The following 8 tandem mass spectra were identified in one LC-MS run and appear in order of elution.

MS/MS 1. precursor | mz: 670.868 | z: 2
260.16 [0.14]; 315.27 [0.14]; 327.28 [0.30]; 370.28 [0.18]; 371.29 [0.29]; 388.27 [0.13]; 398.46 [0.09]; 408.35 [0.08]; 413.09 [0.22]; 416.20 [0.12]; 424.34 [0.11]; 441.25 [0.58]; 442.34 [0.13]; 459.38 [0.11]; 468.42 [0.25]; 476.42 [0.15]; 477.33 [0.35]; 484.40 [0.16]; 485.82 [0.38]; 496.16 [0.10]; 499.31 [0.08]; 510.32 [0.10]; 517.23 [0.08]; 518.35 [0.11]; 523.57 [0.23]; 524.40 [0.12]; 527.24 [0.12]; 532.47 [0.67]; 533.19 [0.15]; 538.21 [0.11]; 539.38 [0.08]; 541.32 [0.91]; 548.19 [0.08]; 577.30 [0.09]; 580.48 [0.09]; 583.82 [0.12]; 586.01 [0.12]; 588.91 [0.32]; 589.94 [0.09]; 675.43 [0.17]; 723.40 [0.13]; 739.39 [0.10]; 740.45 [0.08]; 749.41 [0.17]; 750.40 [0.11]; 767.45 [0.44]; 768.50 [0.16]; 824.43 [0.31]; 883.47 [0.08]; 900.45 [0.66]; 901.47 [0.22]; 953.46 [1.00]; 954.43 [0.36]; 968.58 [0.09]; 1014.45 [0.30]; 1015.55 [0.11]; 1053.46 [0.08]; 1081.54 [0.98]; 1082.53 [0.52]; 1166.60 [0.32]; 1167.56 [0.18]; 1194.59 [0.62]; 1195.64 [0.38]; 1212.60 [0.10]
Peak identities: 953.46 -> b9+; 1081.54 -> b10+; 541.32 -> b10++; 900.45 -> y8+; 1194.59 -> b11+; 441.25 -> b4+; 1082.53 -> b10+ M+1; 767.45 -> b7+; 1195.64 -> b11+ M+1; 954.43 -> b9+ M+1; 477.33 -> b9++; 824.43 -> b8+; 1014.45 -> y9+; 327.28 -> b3+; 901.47 -> y8+ M+1; 370.28 -> y3-H2O+; 675.43 -> y6+; 749.41 -> b7-H2O+; 768.50 -> b7+ M+1; 260.16 -> y2+; 388.27 -> y3+; 442.34 -> b4+ M+1; 586.01 -> y10++; 1015.55 -> y9+ M+1; 538.21 -> b5+; 739.39 -> a7+; 510.32 -> a5+; 517.23 -> y4+; 499.31 -> y4-H2O+; 883.47 -> y8-NH3+
Ranking:
* IGRNPQTGEQIK | 99%
Share of listed intensity explained: 64%; Protein match: Integration host factor subunit alpha (ihfA, Q6MMJ0)

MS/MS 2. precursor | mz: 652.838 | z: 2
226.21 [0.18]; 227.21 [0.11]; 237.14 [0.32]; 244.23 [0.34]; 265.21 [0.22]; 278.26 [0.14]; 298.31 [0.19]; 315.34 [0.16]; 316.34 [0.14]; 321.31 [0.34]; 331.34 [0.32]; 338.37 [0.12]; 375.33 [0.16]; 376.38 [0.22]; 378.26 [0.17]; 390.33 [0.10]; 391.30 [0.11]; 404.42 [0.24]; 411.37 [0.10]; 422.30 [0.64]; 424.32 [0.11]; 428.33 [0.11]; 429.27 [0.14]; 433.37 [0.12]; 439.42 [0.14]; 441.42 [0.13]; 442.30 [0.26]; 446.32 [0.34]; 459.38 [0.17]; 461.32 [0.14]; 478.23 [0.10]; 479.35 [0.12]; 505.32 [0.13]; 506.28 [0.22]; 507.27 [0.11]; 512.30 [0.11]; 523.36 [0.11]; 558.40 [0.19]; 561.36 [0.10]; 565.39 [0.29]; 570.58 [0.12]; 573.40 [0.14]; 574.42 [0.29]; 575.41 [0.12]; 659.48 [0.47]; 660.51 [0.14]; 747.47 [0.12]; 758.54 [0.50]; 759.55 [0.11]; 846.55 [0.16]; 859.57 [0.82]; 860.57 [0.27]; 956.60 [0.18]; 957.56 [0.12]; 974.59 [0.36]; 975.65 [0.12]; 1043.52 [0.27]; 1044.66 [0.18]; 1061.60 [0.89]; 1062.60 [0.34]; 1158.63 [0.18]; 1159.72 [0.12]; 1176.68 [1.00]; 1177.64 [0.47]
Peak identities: 1176.68 -> y11+; 1061.60 -> y10+; 859.57 -> y8+; 758.54 -> y7+; 1177.64 -> y11+ M+1; 659.48 -> y6+; 974.59 -> y9+; 1062.60 -> y10+ M+1; 244.23 -> y2+ or b2+; 446.32 -> b4+; 331.34 -> y3+ or b3+; 860.57 -> y8+ M+1; 442.30 -> y4-NH3+; 558.40 -> y5+; 226.21 -> b2-H2O+ or y2-H2O+; 956.60 -> b9-H2O+ or y9-H2O+; 1158.63 -> b11+; 459.38 -> y4+; 846.55 -> b8+; 429.27 -> b4-NH3+; 660.51 -> y6+ M+1; 1159.72 -> b11+ M+1; 975.65 -> y9+ M+1; 747.47 -> b7+; 428.33 -> b4-H2O+; 759.55 -> y7+ M+1
Ranking:
* KDSDTVTVQSPK | 99%
Share of listed intensity explained: 55%; Protein match: Transcription elongation factor GreA (greA, Q6ML22)

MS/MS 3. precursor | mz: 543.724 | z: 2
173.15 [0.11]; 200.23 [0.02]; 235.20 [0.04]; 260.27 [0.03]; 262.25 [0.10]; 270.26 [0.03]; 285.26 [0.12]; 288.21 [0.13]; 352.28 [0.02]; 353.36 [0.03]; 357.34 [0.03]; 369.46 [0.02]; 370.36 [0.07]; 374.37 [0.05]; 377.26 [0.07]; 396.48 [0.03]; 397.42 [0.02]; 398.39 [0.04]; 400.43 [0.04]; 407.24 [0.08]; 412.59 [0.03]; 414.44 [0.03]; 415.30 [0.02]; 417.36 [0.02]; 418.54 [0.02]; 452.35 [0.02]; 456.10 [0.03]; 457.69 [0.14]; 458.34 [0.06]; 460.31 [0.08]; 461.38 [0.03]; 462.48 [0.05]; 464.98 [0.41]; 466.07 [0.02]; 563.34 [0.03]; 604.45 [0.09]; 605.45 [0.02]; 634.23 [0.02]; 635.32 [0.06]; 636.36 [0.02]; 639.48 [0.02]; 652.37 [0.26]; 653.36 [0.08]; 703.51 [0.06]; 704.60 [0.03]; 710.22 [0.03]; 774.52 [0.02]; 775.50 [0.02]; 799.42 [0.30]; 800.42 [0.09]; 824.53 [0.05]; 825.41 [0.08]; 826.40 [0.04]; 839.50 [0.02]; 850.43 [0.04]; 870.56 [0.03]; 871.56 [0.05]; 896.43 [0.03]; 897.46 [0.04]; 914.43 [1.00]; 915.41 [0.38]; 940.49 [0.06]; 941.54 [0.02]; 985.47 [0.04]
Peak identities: 914.43 -> y7+; 915.41 -> y7+ M+1; 799.42 -> y6+; 652.37 -> y5+; 457.69 -> y7++; 288.21 -> b3+; 173.15 -> b2+; 262.25 -> y2+; 800.42 -> y6+ M+1; 407.24 -> a4+; 653.36 -> y5+ M+1; 825.41 -> b7+; 377.26 -> y3+; 635.32 -> y5-NH3+; 940.49 -> b8+; 826.40 -> b7+ M+1; 985.47 -> y8+; 897.46 -> y7-NH3+; 260.27 -> a3+; 270.26 -> b3-H2O+; 896.43 -> y7-H2O+; 563.34 -> b5+; 941.54 -> b8+ M+1; 417.36 -> b4-H2O+; 636.36 -> y5-NH3+ M+1
Ranking:
* TADFQM(+15.99)DDK | 99%
Share of listed intensity explained: 63%; Protein match: Isoleucine--tRNA ligase (ileS, Q6MKX0)

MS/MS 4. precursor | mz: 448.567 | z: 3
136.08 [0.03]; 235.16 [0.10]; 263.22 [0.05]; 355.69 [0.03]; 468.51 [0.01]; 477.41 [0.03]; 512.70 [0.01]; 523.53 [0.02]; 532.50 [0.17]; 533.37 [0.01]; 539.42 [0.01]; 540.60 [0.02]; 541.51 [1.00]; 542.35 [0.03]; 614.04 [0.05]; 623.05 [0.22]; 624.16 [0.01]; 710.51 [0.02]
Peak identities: 541.51 -> y10++; 623.05 -> y11++; 532.50 -> y10-H2O++; 235.16 -> a2+ or y4++; 263.22 -> b2+; 614.04 -> y11-H2O++; 477.41 -> y8++; 136.08 -> imm. Y
Ranking:
* VYGAVFHTANHK | 90%
Share of listed intensity explained: 89%; Protein match: Cyclic nucleotide-binding domain-containing protein (B9G79_04845, A0A1Z3N652)

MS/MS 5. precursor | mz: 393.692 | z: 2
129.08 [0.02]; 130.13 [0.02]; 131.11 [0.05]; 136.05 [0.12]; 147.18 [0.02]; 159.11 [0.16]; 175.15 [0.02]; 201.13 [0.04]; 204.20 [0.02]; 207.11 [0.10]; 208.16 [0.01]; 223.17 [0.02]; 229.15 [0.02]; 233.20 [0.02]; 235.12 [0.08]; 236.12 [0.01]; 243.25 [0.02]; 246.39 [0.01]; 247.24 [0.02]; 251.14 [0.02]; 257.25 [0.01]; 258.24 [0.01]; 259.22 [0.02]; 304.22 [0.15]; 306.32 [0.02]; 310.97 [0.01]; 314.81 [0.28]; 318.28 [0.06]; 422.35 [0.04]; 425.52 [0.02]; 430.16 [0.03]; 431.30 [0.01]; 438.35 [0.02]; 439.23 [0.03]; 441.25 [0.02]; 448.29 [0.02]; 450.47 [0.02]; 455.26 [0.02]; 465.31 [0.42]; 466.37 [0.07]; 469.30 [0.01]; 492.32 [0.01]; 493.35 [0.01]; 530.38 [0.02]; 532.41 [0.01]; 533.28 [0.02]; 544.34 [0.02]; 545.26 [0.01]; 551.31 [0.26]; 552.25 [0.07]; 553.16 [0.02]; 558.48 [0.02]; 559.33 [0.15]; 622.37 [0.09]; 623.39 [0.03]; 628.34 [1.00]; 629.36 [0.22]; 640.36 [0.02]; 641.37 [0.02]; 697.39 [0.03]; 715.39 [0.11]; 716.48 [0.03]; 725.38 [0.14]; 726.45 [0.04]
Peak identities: 628.34 -> y5+; 465.31 -> y4+; 314.81 -> y5++; 629.36 -> y5+ M+1; 159.11 -> b2+; 304.22 -> b3-H2O+; 136.05 -> imm. Y; 715.39 -> y6+; 622.37 -> b6-H2O+; 466.37 -> y4+ M+1; 318.28 -> y3+; 131.11 -> a2+; 716.48 -> y6+ M+1; 697.39 -> y6-H2O+; 147.18 -> y1+
Ranking:
* ASYFNGK | 99%
Share of listed intensity explained: 63%; Protein match: UDP-glucose 4-epimerase (capE, Q6MME2)

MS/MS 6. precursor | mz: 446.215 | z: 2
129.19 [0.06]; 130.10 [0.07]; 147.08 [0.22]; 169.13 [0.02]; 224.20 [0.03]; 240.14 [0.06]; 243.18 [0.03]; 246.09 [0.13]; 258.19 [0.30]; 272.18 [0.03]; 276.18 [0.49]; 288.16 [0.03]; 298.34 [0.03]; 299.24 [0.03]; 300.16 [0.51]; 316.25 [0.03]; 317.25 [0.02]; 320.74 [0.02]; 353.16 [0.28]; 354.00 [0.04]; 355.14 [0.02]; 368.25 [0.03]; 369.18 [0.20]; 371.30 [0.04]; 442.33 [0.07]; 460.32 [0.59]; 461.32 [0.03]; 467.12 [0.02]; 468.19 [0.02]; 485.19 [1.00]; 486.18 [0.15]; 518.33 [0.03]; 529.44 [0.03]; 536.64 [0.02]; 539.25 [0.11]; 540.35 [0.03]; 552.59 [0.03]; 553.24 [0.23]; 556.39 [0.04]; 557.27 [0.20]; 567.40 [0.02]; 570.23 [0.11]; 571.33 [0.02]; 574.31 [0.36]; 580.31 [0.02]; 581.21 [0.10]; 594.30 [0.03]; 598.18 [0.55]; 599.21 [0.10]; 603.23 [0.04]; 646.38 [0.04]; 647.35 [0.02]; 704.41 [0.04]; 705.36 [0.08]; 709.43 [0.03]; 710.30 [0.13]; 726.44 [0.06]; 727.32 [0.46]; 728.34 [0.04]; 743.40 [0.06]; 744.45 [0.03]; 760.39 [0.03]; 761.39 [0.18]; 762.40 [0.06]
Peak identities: 485.19 -> b5-H2O+; 460.32 -> y4+; 598.18 -> b6-H2O+; 300.16 -> b3-H2O+; 276.18 -> y2+; 727.32 -> b7-H2O+; 574.31 -> y5+; 258.19 -> y2-H2O+; 353.16 -> y6++; 147.08 -> y1+; 557.27 -> y5-NH3+; 705.36 -> y6+; 130.10 -> y1-NH3+; 442.33 -> y4-H2O+; 129.19 -> y1-H2O+; 556.39 -> y5-H2O+; 371.30 -> y3-H2O+; 461.32 -> y4+ M+1; 169.13 -> b2-H2O+
Ranking:
* EGMNAIEK | 99%
Share of listed intensity explained: 68%; Protein match: DNA-directed RNA polymerase subunit beta' (rpoC, Q6MJ10)

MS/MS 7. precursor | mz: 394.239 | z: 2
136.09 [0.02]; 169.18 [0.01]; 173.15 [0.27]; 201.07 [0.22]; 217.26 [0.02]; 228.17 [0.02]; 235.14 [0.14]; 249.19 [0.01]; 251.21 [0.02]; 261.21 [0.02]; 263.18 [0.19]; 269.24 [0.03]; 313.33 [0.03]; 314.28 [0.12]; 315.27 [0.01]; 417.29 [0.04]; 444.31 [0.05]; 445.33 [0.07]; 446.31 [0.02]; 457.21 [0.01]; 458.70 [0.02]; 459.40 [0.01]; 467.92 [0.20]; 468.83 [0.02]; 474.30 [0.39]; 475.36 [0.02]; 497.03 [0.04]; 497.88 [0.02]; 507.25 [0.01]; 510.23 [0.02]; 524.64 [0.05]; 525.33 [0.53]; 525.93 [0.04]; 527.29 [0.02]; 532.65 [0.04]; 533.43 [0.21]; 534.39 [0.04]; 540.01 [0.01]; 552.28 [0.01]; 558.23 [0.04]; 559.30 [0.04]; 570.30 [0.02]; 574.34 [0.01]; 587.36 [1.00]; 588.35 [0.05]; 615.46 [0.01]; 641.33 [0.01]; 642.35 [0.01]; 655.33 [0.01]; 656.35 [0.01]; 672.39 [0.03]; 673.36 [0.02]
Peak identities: 587.36 -> y6+; 474.30 -> y5+; 173.15 -> a2+; 201.07 -> b2+; 314.28 -> b3+; 588.35 -> y6+ M+1; 417.29 -> y4+; 527.29 -> b6+; 475.36 -> y5+ M+1
Ranking:
* SLLGGVNK | 98%
Share of listed intensity explained: 49%; Protein match: Alpha/beta hydrolase (B9G79_17315, A0A1Z3NDP6)

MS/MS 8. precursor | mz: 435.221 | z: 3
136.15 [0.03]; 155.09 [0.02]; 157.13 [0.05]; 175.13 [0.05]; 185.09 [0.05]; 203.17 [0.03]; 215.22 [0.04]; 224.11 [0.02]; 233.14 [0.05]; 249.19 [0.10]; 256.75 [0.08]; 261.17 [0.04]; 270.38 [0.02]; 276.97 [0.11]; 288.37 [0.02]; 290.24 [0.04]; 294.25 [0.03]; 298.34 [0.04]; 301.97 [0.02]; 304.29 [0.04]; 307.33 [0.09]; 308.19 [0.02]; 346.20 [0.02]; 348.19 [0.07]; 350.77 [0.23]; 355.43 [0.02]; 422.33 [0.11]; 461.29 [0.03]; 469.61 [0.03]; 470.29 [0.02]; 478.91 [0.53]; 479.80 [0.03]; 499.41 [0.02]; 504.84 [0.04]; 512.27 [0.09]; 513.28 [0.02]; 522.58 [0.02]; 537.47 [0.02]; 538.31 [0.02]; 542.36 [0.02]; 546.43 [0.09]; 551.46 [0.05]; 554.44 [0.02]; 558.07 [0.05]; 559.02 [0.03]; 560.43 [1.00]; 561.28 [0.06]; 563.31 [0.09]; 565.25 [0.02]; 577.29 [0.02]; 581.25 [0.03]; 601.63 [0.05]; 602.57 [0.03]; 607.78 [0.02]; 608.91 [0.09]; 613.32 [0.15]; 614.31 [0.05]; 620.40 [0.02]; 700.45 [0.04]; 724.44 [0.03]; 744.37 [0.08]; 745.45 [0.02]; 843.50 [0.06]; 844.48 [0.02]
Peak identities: 560.43 -> y9++; 478.91 -> y8++; 613.32 -> y5+; 422.33 -> y7++; 249.19 -> y6+++; 307.33 -> y5++; 512.27 -> y4+; 608.91 -> y10++; 256.75 -> y4++; 744.37 -> y6+; 348.19 -> b3+; 843.50 -> y7+; 614.31 -> y5+ M+1; 185.09 -> b2+; 175.13 -> y1+; 304.29 -> y2+; 136.15 -> imm. Y; 461.29 -> b4+; 565.25 -> b10++; 844.48 -> y7+ M+1; 513.28 -> y4+ M+1; 745.45 -> y6+ M+1
Ranking:
* SPYIVMTHAER | 99%
Share of listed intensity explained: 62%; Protein match: Thiamine pyrimidine synthase (B9G79_09005, A0A1Z3N893)

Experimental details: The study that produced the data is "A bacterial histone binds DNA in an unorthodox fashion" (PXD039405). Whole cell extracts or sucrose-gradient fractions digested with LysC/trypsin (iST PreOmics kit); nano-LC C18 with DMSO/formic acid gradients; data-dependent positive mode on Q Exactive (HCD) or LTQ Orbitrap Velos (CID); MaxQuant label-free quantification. Experimental condition: organism: Bdellovibrio bacteriovorus; material: cells; extract: sucrose gradient top fraction (soluble cytosolic proteins); method: LTQ Orbitrap Velos, CID, 120 min stepped gradient. Proteolysis was carried out with trypsin. Fragmentation | CID. Fragments were measured at unit resolution, so match them within 0.5 m/z.